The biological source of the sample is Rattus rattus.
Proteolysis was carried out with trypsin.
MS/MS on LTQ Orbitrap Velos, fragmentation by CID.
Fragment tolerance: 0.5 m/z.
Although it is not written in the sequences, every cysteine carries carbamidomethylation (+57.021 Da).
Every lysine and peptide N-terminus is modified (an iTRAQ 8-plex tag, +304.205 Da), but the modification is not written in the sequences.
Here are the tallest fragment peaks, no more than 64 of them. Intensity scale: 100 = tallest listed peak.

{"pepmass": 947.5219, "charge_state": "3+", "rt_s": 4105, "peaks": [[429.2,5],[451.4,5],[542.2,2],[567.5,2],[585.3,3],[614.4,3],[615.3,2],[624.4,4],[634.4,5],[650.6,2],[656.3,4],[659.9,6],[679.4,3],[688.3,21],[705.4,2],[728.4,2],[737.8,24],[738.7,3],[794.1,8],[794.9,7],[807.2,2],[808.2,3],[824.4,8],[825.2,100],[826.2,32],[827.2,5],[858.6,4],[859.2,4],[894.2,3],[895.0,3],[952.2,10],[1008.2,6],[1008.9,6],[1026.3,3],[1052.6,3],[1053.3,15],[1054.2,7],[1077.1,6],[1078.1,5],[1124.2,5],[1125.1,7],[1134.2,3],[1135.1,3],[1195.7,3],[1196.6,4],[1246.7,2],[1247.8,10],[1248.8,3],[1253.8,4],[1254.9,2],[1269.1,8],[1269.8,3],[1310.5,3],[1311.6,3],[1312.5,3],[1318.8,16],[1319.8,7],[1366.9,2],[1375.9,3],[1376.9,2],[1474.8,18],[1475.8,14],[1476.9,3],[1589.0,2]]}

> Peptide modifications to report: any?
Negative.

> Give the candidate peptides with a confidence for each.
SLESNLEGLAGVLEADLPNYK (confident)

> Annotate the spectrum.
y1 451.4; y2 614.4; y3 728.4; y4 825.2; y6 1053.3; y8 1253.8; b3 634.4; b9 1247.8; b10 1318.8; b10^2+ 659.9; b11^2+ 688.3; b12 1474.8; b12^2+ 737.8; b13^2+ 794.1; b16^2+ 952.2; b20^2+ 1195.7; y4 isotope 826.2; y6 isotope 1054.2; b9 isotope 1248.8; y8 isotope 1254.9; b10 isotope 1319.8; b12 isotope 1475.8

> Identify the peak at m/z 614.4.
The peak at m/z 614.4 is the ion y2, which here means the last 2 residues (YK), charge 1+.

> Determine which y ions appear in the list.
y1, y2, y3, y4, y6 and y8.